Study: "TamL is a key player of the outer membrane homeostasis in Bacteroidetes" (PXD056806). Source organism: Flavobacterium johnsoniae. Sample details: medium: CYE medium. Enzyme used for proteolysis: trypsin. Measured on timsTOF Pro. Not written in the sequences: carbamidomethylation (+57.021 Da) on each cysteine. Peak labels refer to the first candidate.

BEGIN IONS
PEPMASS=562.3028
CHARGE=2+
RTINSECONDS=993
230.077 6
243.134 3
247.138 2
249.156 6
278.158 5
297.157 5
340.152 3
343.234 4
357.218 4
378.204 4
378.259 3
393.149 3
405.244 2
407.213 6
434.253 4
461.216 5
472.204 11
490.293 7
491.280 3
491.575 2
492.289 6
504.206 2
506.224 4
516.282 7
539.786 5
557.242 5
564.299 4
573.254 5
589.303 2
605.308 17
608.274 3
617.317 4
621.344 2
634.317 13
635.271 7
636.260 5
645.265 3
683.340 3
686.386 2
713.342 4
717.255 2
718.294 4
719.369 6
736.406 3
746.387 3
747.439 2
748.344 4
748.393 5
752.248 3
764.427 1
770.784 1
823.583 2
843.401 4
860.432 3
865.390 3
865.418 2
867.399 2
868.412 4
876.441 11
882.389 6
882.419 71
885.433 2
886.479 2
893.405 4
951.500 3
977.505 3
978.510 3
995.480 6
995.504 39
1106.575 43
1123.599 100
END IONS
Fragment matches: 490.293 y4, 605.308 y5 +D, 719.369 y6 +N, 882.419 y7 +Y, 995.504 y8 +I, 405.244 b3 +KIY, 634.317 b5 +ND, 876.441 b7 +LE, 977.505 b8 +T, 865.390 y7-NH3, 1123.599 parent, 472.204 internal-NDLE, 506.224 internal-IYND, 978.510 b8 13C
Hits:
* KIYNDLETK - secure
Elemental formula: C50H82N12O17
Theoretical neutral mass: 1122.5921 Da
Precursor mass error: -0.9 ppm
Share of listed intensity explained: 54%
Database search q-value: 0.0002